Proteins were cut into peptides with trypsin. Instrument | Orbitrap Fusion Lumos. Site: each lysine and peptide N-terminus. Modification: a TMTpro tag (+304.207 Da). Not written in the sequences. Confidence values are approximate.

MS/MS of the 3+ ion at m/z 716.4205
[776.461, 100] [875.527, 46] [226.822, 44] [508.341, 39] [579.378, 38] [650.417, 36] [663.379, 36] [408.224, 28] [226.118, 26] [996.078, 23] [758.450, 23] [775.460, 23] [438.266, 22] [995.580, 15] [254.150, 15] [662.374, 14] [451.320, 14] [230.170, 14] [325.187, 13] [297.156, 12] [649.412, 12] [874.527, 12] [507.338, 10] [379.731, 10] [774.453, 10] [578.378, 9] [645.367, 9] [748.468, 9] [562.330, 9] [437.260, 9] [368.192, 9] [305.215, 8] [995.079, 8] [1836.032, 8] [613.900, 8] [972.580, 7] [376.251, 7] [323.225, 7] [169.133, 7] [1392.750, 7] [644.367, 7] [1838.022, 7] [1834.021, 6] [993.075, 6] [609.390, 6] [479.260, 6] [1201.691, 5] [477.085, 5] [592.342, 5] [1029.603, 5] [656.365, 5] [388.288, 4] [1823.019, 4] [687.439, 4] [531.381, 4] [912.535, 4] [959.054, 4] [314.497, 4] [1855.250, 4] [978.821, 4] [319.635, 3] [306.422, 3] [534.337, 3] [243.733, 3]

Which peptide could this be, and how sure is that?
AWTIPVGATAPQAAGK [0.99]

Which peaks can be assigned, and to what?
b4 = 776.461 | y6 = 875.527 | y2 = 508.341 | y3 = 579.378 | y4 = 650.417 | b3 = 663.379 | int PQ = 226.118 | b4-H2O = 758.450 | y6^2 = 438.266 | int PVG = 254.150 | y1 = 451.320 | int PVGA = 325.187 | int APQ = 297.156 | b3-H2O = 645.367 | a4 = 748.468 | b2 = 562.330 | int APQA = 368.192 | intact tag = 305.215 | b6 = 972.580 | b1 = 376.251 | b9 = 1201.691 | b7 = 1029.603 | a2 = 534.337

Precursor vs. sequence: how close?
The error is 0.0 ppm relative to the theoretical m/z of 716.4205.

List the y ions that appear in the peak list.
y1, y2, y3, y4 and y6.

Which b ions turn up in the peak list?
b1, b2, b3, b4, b6, b7 and b9.